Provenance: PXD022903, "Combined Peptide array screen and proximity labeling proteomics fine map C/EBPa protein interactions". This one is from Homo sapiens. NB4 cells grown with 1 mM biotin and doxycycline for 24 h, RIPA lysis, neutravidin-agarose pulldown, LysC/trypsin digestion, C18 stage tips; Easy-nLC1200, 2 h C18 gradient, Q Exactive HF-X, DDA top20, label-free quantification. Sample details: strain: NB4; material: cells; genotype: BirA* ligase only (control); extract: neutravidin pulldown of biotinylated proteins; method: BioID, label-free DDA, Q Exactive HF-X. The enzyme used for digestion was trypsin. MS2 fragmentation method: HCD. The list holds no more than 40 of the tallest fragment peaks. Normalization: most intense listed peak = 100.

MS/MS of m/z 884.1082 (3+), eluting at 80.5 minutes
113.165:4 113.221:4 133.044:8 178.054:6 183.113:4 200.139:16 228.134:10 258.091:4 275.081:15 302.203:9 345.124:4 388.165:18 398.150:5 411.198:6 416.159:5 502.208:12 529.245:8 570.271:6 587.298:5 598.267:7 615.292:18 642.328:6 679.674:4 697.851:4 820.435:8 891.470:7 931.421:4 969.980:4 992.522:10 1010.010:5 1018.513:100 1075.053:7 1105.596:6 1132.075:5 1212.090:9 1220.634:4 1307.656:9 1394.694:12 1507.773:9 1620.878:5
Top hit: NLC(cam)NIPC(cam)SALLSSDITASVNC(cam)AK(me)K, probability 75%; else NLC(cam)NIPC(cam)SALLSSDITASVNC(cam)AKK(me), probability 5%; else anything else, probability 20%
The doubt is over which residue is modified.
Fragment ions for the leading candidate: 1018.513 [y19++], 388.165 [b3], 615.292 [b5], 200.139 [a2], 275.081 [internal C(cam)N], 502.208 [b4], 1394.694 [y13], 228.134 [b2], 992.522 [y9], 1507.773 [y14], 1212.090 [y22++], 1307.656 [y12], 133.044 [Imm-C(cam)], 820.435 [y7], 529.245 [internal PC(cam)SAL], 598.267 [b5-NH3], 891.470 [y8], 1075.053 [y20++], 1105.596 [y10], 642.328 [internal PC(cam)SALL], 416.159 [internal PC(cam)SA], 587.298 [a5], 1132.075 [y21++], 969.980 [y18++], 345.124 [internal PC(cam)S], 697.851 [y13++], 258.091 [internal PC(cam)], 1220.634 [y11]